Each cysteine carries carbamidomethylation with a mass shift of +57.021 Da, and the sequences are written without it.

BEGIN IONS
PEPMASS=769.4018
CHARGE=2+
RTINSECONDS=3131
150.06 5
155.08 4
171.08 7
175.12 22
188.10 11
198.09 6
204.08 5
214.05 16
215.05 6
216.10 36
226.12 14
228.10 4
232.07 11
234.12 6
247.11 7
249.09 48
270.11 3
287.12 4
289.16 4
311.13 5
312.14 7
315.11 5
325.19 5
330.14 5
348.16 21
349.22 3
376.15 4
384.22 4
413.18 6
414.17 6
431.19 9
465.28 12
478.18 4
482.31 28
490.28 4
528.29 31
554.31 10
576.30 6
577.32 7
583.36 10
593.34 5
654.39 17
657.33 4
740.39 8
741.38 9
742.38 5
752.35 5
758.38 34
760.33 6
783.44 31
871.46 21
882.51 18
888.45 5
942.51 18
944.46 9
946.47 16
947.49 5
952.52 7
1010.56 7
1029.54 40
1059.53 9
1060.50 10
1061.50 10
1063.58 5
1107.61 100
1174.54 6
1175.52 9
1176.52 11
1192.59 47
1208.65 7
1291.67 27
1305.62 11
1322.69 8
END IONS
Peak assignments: 175.12: y1; 188.10: a2; 198.09: b2-H2O; 216.10: b2; 325.19: internal PQV; 330.14: b3; 413.18: b4-H2O; 414.17: b4-NH3; 431.19: b4; 465.28: y4-NH3; 482.31: y4; 554.31: y10++; 583.36: y5; 654.39: y6; 783.44: y7; 882.51: y8; 1010.56: y9; 1107.61: y10; 1208.65: y11; 1322.69: y12
Putative peptide: NTNTPQVEATPPLR
Match probability: 0.99
Next best: n/a
Elemental formula: C65H108N20O23 | Theoretical neutral mass: 1536.7896 Da | Precursor mass error: -0.4 ppm | Source protein: Selenide, water dikinase (selD, Q1LGJ8) | Protein positions: 2-15 | Species: Cupriavidus metallidurans | Neutral mass: 1536.789 Da | Order taken from the database: N1-T2, P11-L13
Another precursor seems to contribute: TM(ox)VYSAITEPGAGAR, 2+, precursor 770.38. Ions: 249.09: b2; 348.16: b3; 528.29: y6; 657.33: y7; 758.38: y8; 871.46: y9; 1029.54: y11; 1192.59: y12; 1291.67: y13

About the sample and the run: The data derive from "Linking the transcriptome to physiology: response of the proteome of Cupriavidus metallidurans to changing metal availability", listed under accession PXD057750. Material from Cupriavidus metallidurans CH34 was analysed. Sample details: medium: Tris-buffered mineral salt medium with sodium gluconate. Proteins were subjected to digestion with trypsin. Measured on Orbitrap Exploris 480 (HCD).